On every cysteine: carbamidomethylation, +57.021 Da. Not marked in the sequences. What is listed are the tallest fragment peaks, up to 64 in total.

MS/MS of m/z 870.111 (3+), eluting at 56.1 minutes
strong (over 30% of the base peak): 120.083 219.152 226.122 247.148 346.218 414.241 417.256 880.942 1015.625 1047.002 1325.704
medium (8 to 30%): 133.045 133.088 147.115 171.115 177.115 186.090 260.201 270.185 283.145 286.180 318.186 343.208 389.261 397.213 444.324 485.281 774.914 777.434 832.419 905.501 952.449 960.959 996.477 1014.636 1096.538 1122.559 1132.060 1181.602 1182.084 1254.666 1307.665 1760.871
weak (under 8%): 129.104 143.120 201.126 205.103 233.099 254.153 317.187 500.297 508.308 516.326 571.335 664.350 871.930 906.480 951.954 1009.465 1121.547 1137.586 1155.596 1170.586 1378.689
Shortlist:
1. FVVAVTACPN(deam)GIAHTYMSEDALLK (0.95)
PTMs: deamidation on N10 | Chemical formula: C116H182N28O36S2 | Monoisotopic mass: 2607.2713 Da | Backbone bonds with an ion: 14 of 23 | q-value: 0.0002 | Precursor neutral mass: 2607.311 Da | Residues the ladder does not order: F1-V2, A7-C8, N10-I12, A13-H14, T15-Y16, M17-S18, E19-D20, A21-L22
Assigned peaks:
147.115: y1+ +K
260.201: y2+ +L
444.324: y4+ +AL
906.480: y8+
1170.586: y10+ +TY
1378.689: y12+ +AH
832.419: y15++ +N(deam)GI
1760.871: y16+ +P
880.942: y16++
996.477: y18++ +AC
1047.002: y19++ +T
1096.538: y20++ +V
1132.060: y21++ +A
1181.602: y22++ +V
247.148: b2+ +FV
346.218: b3+ +V
417.256: b4+ +A
516.326: b5+ +V
960.959: b18++
129.104: y1-H2O+
871.930: y16-H2O++
951.954: b18-H2O++
952.449: b18-NH3++
219.152: a2+
389.261: a4+
143.120: VA-CO internal
171.115: VA internal
201.126: VT internal
270.185: VVA internal
120.083: immonium F
133.045: immonium C(cam)

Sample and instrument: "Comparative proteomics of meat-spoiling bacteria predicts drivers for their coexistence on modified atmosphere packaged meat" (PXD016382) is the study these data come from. Experimental condition: material: bacterial cells; medium: meat simulation medium; time: exponential growth phase. Digestion: trypsin. Instrument used: Q Exactive HF-X. Fragmentation used: HCD.